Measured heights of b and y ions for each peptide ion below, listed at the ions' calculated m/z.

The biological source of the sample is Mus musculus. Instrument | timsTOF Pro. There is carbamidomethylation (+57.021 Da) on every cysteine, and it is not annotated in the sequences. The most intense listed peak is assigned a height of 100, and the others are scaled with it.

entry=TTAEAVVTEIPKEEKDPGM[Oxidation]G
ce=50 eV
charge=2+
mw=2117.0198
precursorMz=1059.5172
mass/charge Abund       Annotation
377.149     100.0       y4+
403.182     17.4        b4+
474.219     47.8        b5+
573.288     37.7        b6+
620.271     31.2        y6+
672.356     34.8        b7+
878.356     30.4        y8+
902.447     53.6        b9+
1103.504    6.5         y10+

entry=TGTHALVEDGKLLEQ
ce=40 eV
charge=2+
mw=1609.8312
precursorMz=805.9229
mass/charge Abund       Annotation
389.203     69.7        y3+
397.183     16.5        b4+
468.220     54.2        b5+
502.287     56.0        y4+
581.304     66.1        b6+
630.382     43.1        y5+
680.373     70.7        b7+
687.404     44.9        y6+
802.430     80.7        y7+
809.415     68.8        b8+
924.442     42.2        b9+
931.473     35.8        y8+
1030.542    100.0       y9+

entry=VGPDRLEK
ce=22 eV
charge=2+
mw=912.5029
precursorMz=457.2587
mass/charge Abund       Annotation
389.239     48.9        y3+
525.278     46.7        b5+
545.341     77.8        y4+
638.362     70.0        b6+
660.367     11.1        y5+
757.420     100.0       y6+
767.405     77.8        b7+
814.442     87.8        y7+

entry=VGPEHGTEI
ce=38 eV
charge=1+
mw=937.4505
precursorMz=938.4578
mass/charge Abund       Annotation
520.251     83.0        b5+
556.273     87.5        y5+
577.273     54.5        b6+
678.321     46.6        b7+
782.368     69.3        y7+
807.363     42.0        b8+
839.389     100.0       y8+

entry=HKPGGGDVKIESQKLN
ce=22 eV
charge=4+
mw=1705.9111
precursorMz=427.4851
mass/charge Abund       Annotation
325.156     59.4        b7++
374.240     32.0        y3+
374.690     14.9        b8++
416.232     42.8        y7++
438.738     100.0       b9++
502.298     40.0        y4+
529.814     50.9        y9++
589.330     12.0        y5+
649.305     40.6        b7+
718.373     38.9        y6+
721.386     20.6        y14++
731.394     38.3        b14++
748.374     39.4        b8+
831.457     44.6        y7+
876.469     17.7        b9+